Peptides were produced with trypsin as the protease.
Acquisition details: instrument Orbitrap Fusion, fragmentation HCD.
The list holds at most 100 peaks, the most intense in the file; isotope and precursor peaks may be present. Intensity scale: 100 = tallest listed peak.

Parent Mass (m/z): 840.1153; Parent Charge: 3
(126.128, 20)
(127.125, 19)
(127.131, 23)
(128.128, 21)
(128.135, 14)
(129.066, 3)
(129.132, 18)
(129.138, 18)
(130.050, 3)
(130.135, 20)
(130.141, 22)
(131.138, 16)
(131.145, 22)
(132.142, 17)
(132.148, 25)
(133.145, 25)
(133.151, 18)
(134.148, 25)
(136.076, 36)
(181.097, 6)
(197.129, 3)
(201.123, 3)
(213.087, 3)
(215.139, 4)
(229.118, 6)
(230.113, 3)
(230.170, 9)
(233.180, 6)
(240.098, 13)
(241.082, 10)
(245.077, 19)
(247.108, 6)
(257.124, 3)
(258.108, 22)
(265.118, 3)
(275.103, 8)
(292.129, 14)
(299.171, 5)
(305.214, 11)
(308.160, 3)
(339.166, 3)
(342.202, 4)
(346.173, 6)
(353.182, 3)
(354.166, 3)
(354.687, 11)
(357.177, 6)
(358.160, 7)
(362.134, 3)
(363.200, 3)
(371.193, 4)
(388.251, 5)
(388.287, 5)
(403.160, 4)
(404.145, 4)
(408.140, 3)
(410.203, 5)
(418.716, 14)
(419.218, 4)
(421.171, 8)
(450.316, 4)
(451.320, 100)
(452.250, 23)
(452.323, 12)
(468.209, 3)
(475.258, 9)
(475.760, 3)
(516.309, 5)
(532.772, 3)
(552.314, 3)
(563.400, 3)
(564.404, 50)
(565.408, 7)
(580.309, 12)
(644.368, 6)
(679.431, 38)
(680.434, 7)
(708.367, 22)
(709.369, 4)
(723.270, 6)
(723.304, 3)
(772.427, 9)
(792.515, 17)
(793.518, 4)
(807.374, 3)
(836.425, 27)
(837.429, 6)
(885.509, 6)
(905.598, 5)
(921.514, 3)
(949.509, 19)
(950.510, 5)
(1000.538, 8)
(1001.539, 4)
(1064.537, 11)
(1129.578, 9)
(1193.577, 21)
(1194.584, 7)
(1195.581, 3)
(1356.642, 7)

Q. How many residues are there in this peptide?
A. 15 residues.

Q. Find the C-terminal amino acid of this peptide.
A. K, that is, lysine.

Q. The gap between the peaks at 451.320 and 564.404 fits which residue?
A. The two peaks differ by 113.084; this matches leucine or isoleucine (L/I), residue mass 113.084.

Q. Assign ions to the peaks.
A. {"451.320": "y1 +K(tmtpro)", "564.404": "y2 +I", "679.431": "y3 +D", "792.515": "y4 +L", "905.598": "y5 +L", "452.250": "b1 +(tmtpro)-M(ox)", "580.309": "b2 +Q", "708.367": "b3 +Q", "836.425": "b4 +Q", "949.509": "b5 +L", "1064.537": "b6 +D", "1193.577": "b7 +E", "1356.642": "b8 +Y", "388.251": "y4-NH3^2", "516.309": "b2-CH4SO", "644.368": "b3-CH4SO", "772.427": "b4-CH4SO", "885.509": "b5-CH4SO", "1000.538": "b6-CH4SO", "1129.578": "b7-CH4SO", "552.314": "a2", "921.514": "a5", "201.123": "int(LD-CO)", "229.118": "int(LD)", "230.113": "int(QE-CO)", "240.098": "int(QE-H2O)", "245.077": "int(DE)", "257.124": "int(QQ)", "258.108": "int(QE)", "292.129": "int(YQ)", "342.202": "int(LLD)", "353.182": "int(QEL-H2O)", "357.177": "int(QLD)", "358.160": "int(LDE)", "371.193": "int(QEL)", "403.160": "int(EYQ-H2O)", "408.140": "int(DEY)", "421.171": "int(EYQ)", "136.076": "immonium Y", "305.214": "intact tag", "126.128": "tag reporter", "127.125": "tag reporter", "127.131": "tag reporter", "128.128": "tag reporter", "128.135": "tag reporter", "129.132": "tag reporter", "129.138": "tag reporter", "130.135": "tag reporter", "130.141": "tag reporter", "131.138": "tag reporter", "131.145": "tag reporter", "132.142": "tag reporter", "132.148": "tag reporter", "133.145": "tag reporter", "133.151": "tag reporter", "134.148": "tag reporter", "452.323": "y1 13C", "565.408": "y2 13C", "680.434": "y3 13C", "709.369": "b3 13C", "793.518": "y4 13C", "837.429": "b4 13C", "950.510": "b5 13C", "1001.539": "b6-CH4SO 13C", "1194.584": "b7 13C", "1195.581": "b7 13C2"}

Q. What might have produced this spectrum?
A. (tmtpro)-M(ox)QQQLDEYQELLDIK(tmtpro)
Probability: 0.99

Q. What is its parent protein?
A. Prelamin-A/C (Lmna, P48679), residues 352 to 366; the same sequence is also encoded elsewhere (other genes: 1).